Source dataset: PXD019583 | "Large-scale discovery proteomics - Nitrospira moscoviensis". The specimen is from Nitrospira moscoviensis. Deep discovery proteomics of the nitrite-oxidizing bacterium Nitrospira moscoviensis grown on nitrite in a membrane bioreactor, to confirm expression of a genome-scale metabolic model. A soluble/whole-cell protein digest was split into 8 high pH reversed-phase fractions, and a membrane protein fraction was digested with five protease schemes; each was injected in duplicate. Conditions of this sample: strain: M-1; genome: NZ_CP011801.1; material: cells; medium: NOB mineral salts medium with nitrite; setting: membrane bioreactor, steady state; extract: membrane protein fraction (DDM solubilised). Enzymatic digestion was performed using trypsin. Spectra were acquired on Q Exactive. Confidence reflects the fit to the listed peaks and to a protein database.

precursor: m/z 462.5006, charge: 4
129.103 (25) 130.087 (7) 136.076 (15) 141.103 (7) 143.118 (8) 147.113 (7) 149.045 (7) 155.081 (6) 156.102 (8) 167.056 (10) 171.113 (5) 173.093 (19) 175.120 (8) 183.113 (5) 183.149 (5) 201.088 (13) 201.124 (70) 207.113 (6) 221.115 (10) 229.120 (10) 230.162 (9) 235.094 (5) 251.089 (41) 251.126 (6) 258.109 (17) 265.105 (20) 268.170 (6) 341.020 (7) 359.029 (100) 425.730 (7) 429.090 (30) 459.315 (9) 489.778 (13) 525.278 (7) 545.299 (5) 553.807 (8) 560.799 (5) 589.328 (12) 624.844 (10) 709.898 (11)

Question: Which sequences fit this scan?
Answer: DIAEGLAAQGFTVDRRK
ID confidence: 99%

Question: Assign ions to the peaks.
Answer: 147.113 [y1+] | 459.315 [y3+] | 230.162 [y3++] | 489.778 [y8++] | 553.807 [y9++] | 589.328 [y10++] | 624.844 [y11++] | 709.898 [y13++] | 229.120 [b2+] | 129.103 [y1-H2O+] | 130.087 [y1-NH3+] | 545.299 [y9-NH3++] | 201.124 [a2+] | 258.109 [internal AEG]

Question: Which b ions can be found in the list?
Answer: b2.

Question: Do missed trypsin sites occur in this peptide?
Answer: missed=2; after R15 and R16.

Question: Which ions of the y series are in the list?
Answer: y1, y3, y8, y9, y10, y11 and y13.